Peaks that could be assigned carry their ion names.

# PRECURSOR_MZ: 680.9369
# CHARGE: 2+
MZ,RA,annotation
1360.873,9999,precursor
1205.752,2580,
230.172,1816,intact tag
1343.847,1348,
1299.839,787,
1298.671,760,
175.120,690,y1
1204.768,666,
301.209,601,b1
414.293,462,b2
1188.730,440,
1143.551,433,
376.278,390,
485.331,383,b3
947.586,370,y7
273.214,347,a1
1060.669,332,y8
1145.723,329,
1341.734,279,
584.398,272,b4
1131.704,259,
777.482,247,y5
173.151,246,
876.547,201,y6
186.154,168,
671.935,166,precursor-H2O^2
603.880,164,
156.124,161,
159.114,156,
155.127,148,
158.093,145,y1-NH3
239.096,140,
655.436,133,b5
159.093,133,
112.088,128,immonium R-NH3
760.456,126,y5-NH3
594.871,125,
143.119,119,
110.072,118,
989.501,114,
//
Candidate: [+229.1629]-ALAVASSK[+229.1629]R (confidence 98%)
Mods: a TMT 6/10/11-plex tag on the N-terminus and a TMT 6/10/11-plex tag on K8
Chemical formula: C54[13C]8H111N15[15N]2O16
Mass error: -0.8 ppm
Matched intensity: 62%
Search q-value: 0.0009
Source protein: Probable extra-cytoplasmic solute receptor (H16_A2980, Q0K7G5)
Stretches of unproven order: S6-K8

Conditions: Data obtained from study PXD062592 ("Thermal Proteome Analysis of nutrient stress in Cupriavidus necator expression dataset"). The biological material was derived from Cupriavidus necator H16. The sample: strain: H16; material: cells. The protease used was trypsin. Recorded on Q Exactive. Fragment peaks have been charge-reduced to 1+ wherever their charge could be determined.